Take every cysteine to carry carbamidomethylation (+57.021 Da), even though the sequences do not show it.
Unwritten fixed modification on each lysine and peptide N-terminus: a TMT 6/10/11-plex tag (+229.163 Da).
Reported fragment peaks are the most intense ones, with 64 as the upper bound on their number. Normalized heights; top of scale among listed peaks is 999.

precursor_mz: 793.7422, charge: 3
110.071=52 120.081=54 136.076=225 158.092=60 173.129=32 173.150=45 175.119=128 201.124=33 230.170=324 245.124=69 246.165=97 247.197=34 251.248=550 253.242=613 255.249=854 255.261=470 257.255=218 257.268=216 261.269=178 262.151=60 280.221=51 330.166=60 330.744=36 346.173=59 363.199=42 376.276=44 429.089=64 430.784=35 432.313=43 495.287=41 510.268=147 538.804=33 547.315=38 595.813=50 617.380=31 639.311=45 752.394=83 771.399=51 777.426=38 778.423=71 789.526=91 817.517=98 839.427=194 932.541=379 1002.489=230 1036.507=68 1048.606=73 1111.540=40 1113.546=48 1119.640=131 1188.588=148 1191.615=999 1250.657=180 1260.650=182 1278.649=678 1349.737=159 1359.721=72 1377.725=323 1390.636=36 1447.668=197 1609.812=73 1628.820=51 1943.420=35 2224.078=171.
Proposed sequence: KTEDGSDSVYSLEFTSR
Confidence: 0.99
Modifications: only the fixed ones
Molecular formula: C97[13C]8H165N23[15N]2O37
Explained intensity: 55%
Protein: Kininogen-1-like (A0A3Q2GHY2)
Location: 72-88
Protein's organism: Cyprinodon variegatus
Stretches of unproven order: K1-E3
Fragment annotation: F immonium (120.081), Y immonium (136.076), y1-NH3 (158.092), internal SL-CO (173.129), y1 (175.119), internal SL (201.124), tag ion (230.170), y2-NH3 (245.124), y2 (262.151), internal SLE (330.166), y3-NH3 (346.173), y3 (363.199), b5^2 (495.287), y4 (510.268), b6^2 (538.804), y5 (639.311), y6 (752.394), a3 (789.526), b3 (817.517), y7 (839.427), b4 (932.541), y8 (1002.489), y10 (1188.588), b7 (1191.615), a8 (1250.657), b8-H2O (1260.650), b8 (1278.649), a9 (1349.737), b9-H2O (1359.721), b9 (1377.725), y12 (1390.636), y13 (1447.668), b11-H2O (1609.812)

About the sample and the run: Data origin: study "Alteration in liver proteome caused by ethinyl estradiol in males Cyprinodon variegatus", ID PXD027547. The sample derives from Cyprinodon variegatus. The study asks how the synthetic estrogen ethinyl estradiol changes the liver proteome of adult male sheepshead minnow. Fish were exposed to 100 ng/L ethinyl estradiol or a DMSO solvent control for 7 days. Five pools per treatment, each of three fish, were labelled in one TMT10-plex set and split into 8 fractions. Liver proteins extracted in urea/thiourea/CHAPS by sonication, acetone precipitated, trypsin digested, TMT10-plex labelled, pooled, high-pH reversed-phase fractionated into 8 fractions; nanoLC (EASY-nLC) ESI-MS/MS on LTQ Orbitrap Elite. Conditions of this sample: run type: fraction series; material: liver; sex: male; TMT mix: 5 ethinyl estradiol 100 ng/L pools and 5 solvent control (DMSO) pools; time: 7 days exposure. Peptides were generated by digestion with trypsin. Recorded on LTQ Orbitrap Elite.